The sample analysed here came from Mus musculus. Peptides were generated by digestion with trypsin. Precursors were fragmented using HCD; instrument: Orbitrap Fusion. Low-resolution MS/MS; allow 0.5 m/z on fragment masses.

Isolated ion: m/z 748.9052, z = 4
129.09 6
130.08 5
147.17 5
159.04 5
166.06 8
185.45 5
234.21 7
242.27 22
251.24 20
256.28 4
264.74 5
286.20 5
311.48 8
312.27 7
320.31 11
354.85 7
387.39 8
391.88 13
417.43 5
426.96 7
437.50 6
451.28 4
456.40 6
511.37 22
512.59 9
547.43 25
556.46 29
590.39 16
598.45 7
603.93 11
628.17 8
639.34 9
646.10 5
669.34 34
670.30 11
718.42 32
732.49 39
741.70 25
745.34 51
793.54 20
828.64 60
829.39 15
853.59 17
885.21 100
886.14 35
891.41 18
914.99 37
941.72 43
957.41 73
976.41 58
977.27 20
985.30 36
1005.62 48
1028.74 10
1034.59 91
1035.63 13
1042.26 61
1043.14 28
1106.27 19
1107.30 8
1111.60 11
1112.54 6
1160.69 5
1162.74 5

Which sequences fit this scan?
IHAEFALQNSLLAQEEQRQLQRLEK, probability 0.99

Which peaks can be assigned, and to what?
{"y(14)^2": 885.21, "y(17)^2": 1042.26, "y(13)^2": 828.64, "y(15)^2": 941.72, "y(23)^3": 914.99, "y(16)^2": 985.30, "b(6) or b(12)^2": 669.34, "b(10)^2": 556.46, "b(2)": 251.24, "y(18)^2": 1106.27, "y(22)^3": 891.41, "b(7)^2": 391.88, "b(10)": 1111.60, "y(15)^3": 628.17, "b(5)": 598.45, "b(10) iso1": 1112.54, "y(1)-H2O": 129.09, "y(1)": 147.17, "y(19)^2": 1162.74, "b(20)^2": 1160.69, "b(4)": 451.28}